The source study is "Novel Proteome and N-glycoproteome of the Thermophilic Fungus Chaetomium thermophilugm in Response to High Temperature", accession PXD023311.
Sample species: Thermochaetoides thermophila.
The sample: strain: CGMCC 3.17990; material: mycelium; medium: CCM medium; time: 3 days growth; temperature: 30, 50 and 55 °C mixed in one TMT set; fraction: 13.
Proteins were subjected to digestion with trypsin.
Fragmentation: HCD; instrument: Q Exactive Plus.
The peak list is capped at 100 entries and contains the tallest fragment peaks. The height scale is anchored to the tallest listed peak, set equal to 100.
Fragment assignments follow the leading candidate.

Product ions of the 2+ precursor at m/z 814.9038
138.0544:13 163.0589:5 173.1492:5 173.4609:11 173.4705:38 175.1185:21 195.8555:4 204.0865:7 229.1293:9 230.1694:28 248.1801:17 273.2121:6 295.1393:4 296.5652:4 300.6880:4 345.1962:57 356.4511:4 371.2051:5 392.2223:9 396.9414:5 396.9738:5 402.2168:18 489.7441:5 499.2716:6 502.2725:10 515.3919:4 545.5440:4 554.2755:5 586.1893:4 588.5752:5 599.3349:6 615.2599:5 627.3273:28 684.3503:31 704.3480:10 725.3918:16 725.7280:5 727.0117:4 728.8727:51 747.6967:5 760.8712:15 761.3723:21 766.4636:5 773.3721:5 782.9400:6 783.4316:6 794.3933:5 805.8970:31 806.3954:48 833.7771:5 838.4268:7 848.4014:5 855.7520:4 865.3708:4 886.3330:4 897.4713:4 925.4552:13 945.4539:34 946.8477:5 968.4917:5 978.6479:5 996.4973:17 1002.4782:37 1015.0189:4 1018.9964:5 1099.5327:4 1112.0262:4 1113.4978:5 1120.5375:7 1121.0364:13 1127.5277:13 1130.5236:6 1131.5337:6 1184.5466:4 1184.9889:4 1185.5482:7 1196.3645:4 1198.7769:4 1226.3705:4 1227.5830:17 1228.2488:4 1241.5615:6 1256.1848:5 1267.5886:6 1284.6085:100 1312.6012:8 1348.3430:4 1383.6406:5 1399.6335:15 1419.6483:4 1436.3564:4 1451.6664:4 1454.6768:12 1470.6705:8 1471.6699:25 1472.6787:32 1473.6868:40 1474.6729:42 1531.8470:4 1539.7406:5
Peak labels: 175.1185 [y1+ +R], 502.2725 [y6+], 704.3480 [y8+ +AM], 848.4014 [y10+ +GS], 945.4539 [y11+ +P], 1002.4782 [y12+ +G], 1130.5236 [y13+ +Q], 1227.5830 [y14+ +P], 1284.6085 [y15+ +G], 345.1962 [b1+ +[+229.1629]-D], 402.2168 [b2+ +G], 499.2716 [b3+ +P], 627.3273 [b4+ +Q], 684.3503 [b5+ +G], 838.4268 [b7+ +PG], 925.4552 [b8+ +S], 996.4973 [b9+ +A], 1127.5277 [b10+ +M], 1184.5466 [b11+ +G], 1241.5615 [b12+ +G], 1312.6012 [b13+ +A], 1383.6406 [b14+ +A], 1454.6768 [b15+ +A], 229.1293 [y2-NH3+], 371.2051 [y4-NH3+], 773.3721 [y9-H2O+], 1113.4978 [y13-NH3+], 1267.5886 [y15-NH3+], 599.3349 [a4+], 968.4917 [a9+], 1099.5327 [a10+], 805.8970 [precursor-H2O++], 806.3954 [precursor-NH3++], 230.1694 [cleaved tag], 1131.5337 [y13+ isotope]
Candidate: [+229.1629]-DGPQGPGSAMGGAAAR, near certain, 99%
Mass error: -0.5 ppm
From protein: Putative cell fusion protein (CTHT_0014600, G0S1S1)
Protein positions: 19-34
Order not shown by the fragments: none